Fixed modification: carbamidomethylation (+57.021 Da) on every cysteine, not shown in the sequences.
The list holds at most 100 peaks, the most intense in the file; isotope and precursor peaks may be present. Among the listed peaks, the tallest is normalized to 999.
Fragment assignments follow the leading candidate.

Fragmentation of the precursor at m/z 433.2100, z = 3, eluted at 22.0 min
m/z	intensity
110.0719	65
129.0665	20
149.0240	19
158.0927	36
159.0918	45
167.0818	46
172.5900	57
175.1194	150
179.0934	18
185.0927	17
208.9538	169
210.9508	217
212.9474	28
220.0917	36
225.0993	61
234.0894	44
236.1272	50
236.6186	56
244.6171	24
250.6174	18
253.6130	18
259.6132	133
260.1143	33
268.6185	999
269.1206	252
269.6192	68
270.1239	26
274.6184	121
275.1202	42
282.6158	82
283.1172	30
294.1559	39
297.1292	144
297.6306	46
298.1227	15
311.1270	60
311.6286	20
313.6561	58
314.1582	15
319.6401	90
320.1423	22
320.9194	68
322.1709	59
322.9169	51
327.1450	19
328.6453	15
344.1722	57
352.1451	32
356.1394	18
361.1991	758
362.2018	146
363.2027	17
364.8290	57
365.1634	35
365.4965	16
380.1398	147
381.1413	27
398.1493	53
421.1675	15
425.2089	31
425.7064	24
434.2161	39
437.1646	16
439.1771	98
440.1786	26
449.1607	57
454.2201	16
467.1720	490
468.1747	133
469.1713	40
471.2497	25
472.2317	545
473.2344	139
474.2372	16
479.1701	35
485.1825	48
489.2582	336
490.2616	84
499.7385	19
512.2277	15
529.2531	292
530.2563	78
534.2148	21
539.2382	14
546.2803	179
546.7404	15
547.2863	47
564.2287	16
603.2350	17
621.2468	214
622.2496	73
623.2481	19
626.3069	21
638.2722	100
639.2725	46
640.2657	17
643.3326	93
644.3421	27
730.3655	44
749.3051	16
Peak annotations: 361.20 (y_2); 472.23 (y_3-NH3); 489.26 (y_3); 529.25 (y_4-NH3); 546.28 (y_4); 175.12 (y_1); 380.14 (EMH-H2O internal); 362.20 (y_2 isotope); 473.23 (y_3-NH3 isotope); 643.33 (y_5); 490.26 (y_3 isotope); 530.26 (y_4-NH3 isotope); 110.07 (H immonium); 225.10 (HS internal); 322.17 (y_5++); 313.66 (y_5-NH3++); 172.59 (y_2-NH3++); 344.17 (y_2-NH3); 236.62 (y_3-NH3++); 398.15 (EMH internal); 485.18 (EMHS internal); 547.29 (y_4 isotope); 167.08 (SP-H2O internal); 159.09 (W immonium); 730.37 (y_6); 158.09 (y_1-NH3); 425.21 (y_7-H2O++); 381.14 (EMH-H2O internal isotope); 471.25 (y_3-H2O); 425.71 (y_7-H2O++ isotope); 626.31 (y_5-NH3); 499.74 (y_8++); 356.14 (MHS internal); 363.20 (y_2 2nd isotope); 185.09 (SP internal); 474.24 (y_3-NH3 2nd isotope); 314.16 (y_5-NH3++ isotope)
Proposed sequence: (+42.01)-KEMHSPGQWR
Certainty: 98%
Calculated mass: 1296.6033 Da
Share of listed intensity explained: 45%
Bonds covered: 7 of 9
Protein: Decapping and exoribonuclease protein (DXO, O77932)
Residues: 258-267
Organism: Homo sapiens
Neutral mass: 1296.608 Da

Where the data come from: The sample material stems from Homo sapiens. Precursor fragmentation: HCD.